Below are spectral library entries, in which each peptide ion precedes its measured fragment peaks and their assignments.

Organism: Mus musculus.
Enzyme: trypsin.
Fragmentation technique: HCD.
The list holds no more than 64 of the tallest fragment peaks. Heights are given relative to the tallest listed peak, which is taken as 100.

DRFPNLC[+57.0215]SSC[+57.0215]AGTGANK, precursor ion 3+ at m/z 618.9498
(630.30, 100)(b5) (133.04, 74)(imm(C(cam))) (743.39, 66)(b6) (547.29, 51)(y6) (952.42, 45)(y10)
(715.39, 36)(a6) (778.36, 32)(y8) (865.39, 30)(y9) (129.10, 25)(y1-H2O) (419.21, 22)(b3)
(389.22, 20)(y4) (903.42, 18)(b7) (261.16, 17)(y2) (372.20, 16)(b6(2+)) (136.08, 13)
(147.11, 12)(y1) (490.26, 12)(y5) (315.65, 12)(b5(2+)) (1112.45, 12)(y11) (349.69, 11)
(110.07, 10) (272.14, 10)(b2) (812.41, 10) (212.10, 10)(internal PN) (173.13, 10)
(990.45, 9)(b8) (157.06, 8) (248.07, 8)(internal C[+57.0215]S) (116.02, 8) (358.20, 7)
(130.09, 7)(y1-NH3) (255.11, 7)(b2-NH3) (226.12, 7) (1059.47, 7)(b9-H2O) (1077.49, 7)(b9)
(105.07, 7) (602.31, 6)(a5) (962.46, 6)(a8) (332.19, 6)(y3) (317.09, 6)
(972.44, 6)(b8-H2O) (244.13, 6)(y2-NH3) (120.08, 6)(imm(F)) (389.68, 5)(y8(2+)) (875.43, 5)(a7)
(129.07, 5)(internal AG) (529.27, 5)(y6-H2O) (1049.49, 5)(a9) (398.19, 5) (934.41, 5)(y10-H2O)
(220.08, 4)(internal C[+57.0215]S-CO) (699.32, 4) (131.12, 4) (600.31, 4)(y7-H2O) (450.22, 4)
(325.19, 4)(internal PNL) (847.38, 4)(y9-H2O) (101.07, 4)(internal AG-CO) (761.33, 4)(y8-NH3) (204.08, 4)
(201.12, 4) (226.08, 4) (916.40, 4) (198.09, 4)
Certainty: 0.90

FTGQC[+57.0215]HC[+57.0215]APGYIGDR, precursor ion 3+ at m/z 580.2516
(120.08, 100)(imm(F)) (777.39, 56)(y7) (176.11, 31) (221.13, 31)(a2) (175.12, 23)(y1)
(848.42, 21)(y8) (1008.46, 20)(y9) (574.57, 20) (745.82, 19)(y13(2+)) (796.34, 17)(y14(2+))
(574.23, 16) (680.34, 15)(y6) (347.17, 15)(y3) (725.81, 14) (129.10, 13)
(110.07, 12)(imm(H)) (129.07, 12) (136.08, 11)(imm(Y)) (460.25, 10)(y4) (389.20, 10)(y7(2+))
(249.12, 8)(b2) (101.07, 8)(imm(Q)) (1145.51, 8)(y10) (573.26, 8)(y10(2+)) (653.28, 8)(y11(2+))
(714.24, 7) (717.31, 7)(y12(2+)) (623.32, 7)(y5) (298.10, 7)(internal C[+57.0215]H) (133.04, 7)(imm(C(cam)))
(643.21, 6) (815.29, 5) (820.35, 5) (244.08, 5) (805.82, 5)
(147.11, 5) (452.22, 4) (716.81, 4) (483.18, 4)(internal GQC[+57.0215]H) (272.07, 4)
(155.08, 4)(internal PG) (112.09, 4)(imm(R-NH3)) (318.14, 4)(internal PGY) (962.36, 4)(b8) (991.42, 3)(y9-NH3)
(158.09, 3)(y1-NH3) (631.76, 3) (231.11, 3)(b2-H2O) (708.80, 3)(y12-NH3(2+)) (159.09, 3)
(708.30, 3)(y12-H2O(2+)) (744.25, 3) (1305.55, 3)(y11) (102.05, 3) (621.28, 3)
(112.08, 3) (127.09, 3)(internal PG-CO) (615.21, 3) (458.13, 3)(internal C[+57.0215]HC[+57.0215]) (455.18, 3)
(181.06, 2) (186.09, 2) (289.16, 2) (891.32, 2)(b7)
Certainty: 0.99